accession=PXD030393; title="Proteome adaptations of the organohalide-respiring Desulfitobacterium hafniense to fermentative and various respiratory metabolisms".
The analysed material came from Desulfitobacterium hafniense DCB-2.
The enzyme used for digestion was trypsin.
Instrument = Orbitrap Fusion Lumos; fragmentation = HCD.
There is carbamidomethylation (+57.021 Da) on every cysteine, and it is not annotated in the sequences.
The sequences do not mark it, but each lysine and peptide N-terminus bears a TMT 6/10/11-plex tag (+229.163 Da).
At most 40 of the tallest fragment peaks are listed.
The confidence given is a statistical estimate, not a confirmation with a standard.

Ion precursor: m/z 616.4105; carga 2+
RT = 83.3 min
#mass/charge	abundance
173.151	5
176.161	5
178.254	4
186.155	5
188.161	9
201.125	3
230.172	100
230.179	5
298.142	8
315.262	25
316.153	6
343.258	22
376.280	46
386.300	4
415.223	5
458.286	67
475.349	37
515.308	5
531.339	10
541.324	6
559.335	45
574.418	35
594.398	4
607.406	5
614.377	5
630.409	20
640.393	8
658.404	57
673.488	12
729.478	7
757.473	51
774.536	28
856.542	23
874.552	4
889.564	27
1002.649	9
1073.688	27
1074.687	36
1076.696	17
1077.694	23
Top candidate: IDTVVVK - 99%
Modified residues: only the fixed ones | Chemical formula: C51[13C]8H104N10[15N]2O15 | Precursor mass error: +9.0 ppm | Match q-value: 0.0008 | From protein: Methyl-accepting chemotaxis sensory transducer (Dhaf_3774, B8FRN0) | Protein positions: 358-364 | Protein's organism: Desulfitobacterium hafniense | Neutral mass: 1230.806 Da
Explained peaks: {"y1": 376.280, "y2": 475.349, "y3": 574.418, "y4": 673.488, "y5": 774.536, "y6": 889.564, "b1": 343.258, "b2": 458.286, "b3": 559.335, "b4": 658.404, "b5": 757.473, "b6": 856.542, "b3-H2O": 541.324, "b4-H2O": 640.393, "a1": 315.262, "a3": 531.339, "a4": 630.409, "a5": 729.478, "prec-H2O^2": 607.406, "internal TV": 201.125, "internal DTV-H2O": 298.142, "internal DTV": 316.153, "internal DTVV": 415.223, "whole tag": 230.172}